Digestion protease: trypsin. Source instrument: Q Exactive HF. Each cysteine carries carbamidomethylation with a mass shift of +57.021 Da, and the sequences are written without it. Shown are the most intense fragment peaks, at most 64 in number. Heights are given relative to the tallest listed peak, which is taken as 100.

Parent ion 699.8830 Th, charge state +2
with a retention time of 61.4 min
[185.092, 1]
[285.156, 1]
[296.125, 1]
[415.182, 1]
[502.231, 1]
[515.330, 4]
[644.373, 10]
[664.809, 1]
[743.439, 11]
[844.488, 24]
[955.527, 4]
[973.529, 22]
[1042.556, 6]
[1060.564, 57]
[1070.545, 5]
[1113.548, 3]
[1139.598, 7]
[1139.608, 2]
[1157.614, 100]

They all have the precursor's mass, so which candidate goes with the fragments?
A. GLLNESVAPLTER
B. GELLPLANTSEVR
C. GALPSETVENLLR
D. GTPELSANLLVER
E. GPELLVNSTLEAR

Select C (GALPSETVENLLR).

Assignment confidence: very strong
Labelled peaks: 515.330 is y4; 644.373 is y5; 743.439 is y6; 844.488 is y7; 973.529 is y8; 1060.564 is y9; 1157.614 is y10; 955.527 is y8-H2O; 1042.556 is y9-H2O; 1139.608 is y10-H2O; 185.092 is internal PS; 415.182 is internal PSET